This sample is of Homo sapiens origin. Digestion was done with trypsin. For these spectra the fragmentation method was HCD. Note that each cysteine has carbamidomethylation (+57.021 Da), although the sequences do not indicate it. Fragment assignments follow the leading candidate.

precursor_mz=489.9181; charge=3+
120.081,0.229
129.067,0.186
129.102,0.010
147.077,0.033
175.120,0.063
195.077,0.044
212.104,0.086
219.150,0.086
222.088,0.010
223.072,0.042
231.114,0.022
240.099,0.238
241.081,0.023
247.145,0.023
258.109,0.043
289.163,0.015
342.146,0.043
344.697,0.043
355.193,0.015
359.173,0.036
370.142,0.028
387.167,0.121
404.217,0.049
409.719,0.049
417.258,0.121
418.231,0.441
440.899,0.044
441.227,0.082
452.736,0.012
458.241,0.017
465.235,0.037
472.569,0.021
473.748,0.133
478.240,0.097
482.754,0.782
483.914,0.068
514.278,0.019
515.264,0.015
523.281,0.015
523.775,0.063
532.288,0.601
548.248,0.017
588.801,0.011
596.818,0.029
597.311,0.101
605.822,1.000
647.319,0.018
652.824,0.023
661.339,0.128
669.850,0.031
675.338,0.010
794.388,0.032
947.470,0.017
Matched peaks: 175.120 = y_1+ +R; 289.163 = y_2+ +N; 417.258 = y_3+ +K; 532.288 = y_4+ +D; 344.697 = y_5++ +R; 418.231 = y_6++ +F; 482.754 = y_7++ +E; 355.193 = y_8+++ +V; 605.822 = y_9++ +F; 404.217 = y_9+++; 669.850 = y_10++ +Q; 258.109 = b_2+ +EQ; 647.319 = b_10++; 514.278 = y_4-H2O+; 515.264 = y_4-NH3+; 409.719 = y_6-NH3++; 947.470 = y_7-NH3+; 473.748 = y_7-H2O++; 523.281 = y_8-H2O++; 523.775 = y_8-NH3++; 596.818 = y_9-H2O++; 597.311 = y_9-NH3++; 661.339 = y_10-NH3++; 240.099 = b_2-H2O+; 241.081 = b_2-NH3+; 387.167 = b_3-H2O+; 483.914 = prec-H2O+++; 219.150 = FV-CO internal; 247.145 = FV internal; 548.248 = EFRD internal; 120.081 = F immonium
Best hit: EQFVEFRDKNR [high]
Modified residues: none; Mass error: +4.0 ppm; Share of listed intensity explained: 83%; Protein match: Calumenin (CALU, O43852); Position in protein: 235-245; Protein's organism: Homo sapiens